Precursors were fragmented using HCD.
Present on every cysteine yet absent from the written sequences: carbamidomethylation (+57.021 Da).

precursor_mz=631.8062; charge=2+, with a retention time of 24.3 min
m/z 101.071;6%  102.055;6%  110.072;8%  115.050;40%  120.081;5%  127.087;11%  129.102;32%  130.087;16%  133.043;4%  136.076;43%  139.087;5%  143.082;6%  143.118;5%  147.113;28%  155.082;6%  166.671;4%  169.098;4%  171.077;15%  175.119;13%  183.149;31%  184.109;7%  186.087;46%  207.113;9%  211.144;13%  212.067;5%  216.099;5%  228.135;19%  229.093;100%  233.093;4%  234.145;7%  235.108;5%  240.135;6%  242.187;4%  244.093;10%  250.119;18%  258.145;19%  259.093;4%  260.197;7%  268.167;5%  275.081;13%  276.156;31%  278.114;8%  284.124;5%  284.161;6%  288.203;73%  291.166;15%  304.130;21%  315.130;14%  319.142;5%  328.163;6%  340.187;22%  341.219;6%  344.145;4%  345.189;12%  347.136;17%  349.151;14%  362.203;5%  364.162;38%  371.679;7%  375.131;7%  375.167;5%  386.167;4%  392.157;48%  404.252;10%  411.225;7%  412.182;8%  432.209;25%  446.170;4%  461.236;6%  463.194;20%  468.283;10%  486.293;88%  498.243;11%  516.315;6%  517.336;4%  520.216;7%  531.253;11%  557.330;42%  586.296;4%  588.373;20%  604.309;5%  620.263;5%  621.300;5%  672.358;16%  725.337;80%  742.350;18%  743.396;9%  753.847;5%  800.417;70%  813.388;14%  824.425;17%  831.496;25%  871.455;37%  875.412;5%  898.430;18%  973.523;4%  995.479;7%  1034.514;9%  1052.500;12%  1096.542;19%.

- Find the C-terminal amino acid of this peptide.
  Lysine, symbol K.

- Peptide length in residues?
  Peptide length = 12 residues.

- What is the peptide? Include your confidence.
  {"[Carbamyl]-ANYAGADAPIEK": "very high"}

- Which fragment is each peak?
  102.055: immonium E
115.050: b1
129.102: y1-H2O
130.087: y1-NH3
136.076: immonium Y
147.113: y1
169.098: int(AP)
183.149: int(PI-CO)
207.113: int(YA-CO)
211.144: int(PI)
212.067: b2-NH3
229.093: b2
235.108: int(YA)
244.093: int(GAD)
250.119: int(NY-CO)
258.145: y2-H2O
276.156: y2
278.114: int(NY)
284.124: int(DAP)
315.130: int(AGAD)
340.187: int(PIE)
349.151: int(NYA)
364.162: a3
375.131: b3-NH3
392.157: b3
411.225: int(APIE)
446.170: b4-NH3
463.194: b4
468.283: y4-H2O
486.293: y4
520.216: b5
557.330: y5
672.358: y6
743.396: y7
800.417: y8
871.455: y9
1034.514: y10

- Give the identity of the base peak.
  It is b2 at m/z 229.093: the first 2 residues (AN), charge 1+.

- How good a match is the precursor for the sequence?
  m/z (calc) = 631.8042; error = +3.1 ppm.

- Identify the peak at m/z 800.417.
  The ion at m/z 800.417 is y8, corresponding to the last 8 residues (GADAPIEK), charge 1+.

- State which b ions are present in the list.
  b1, b2, b3, b4 and b5.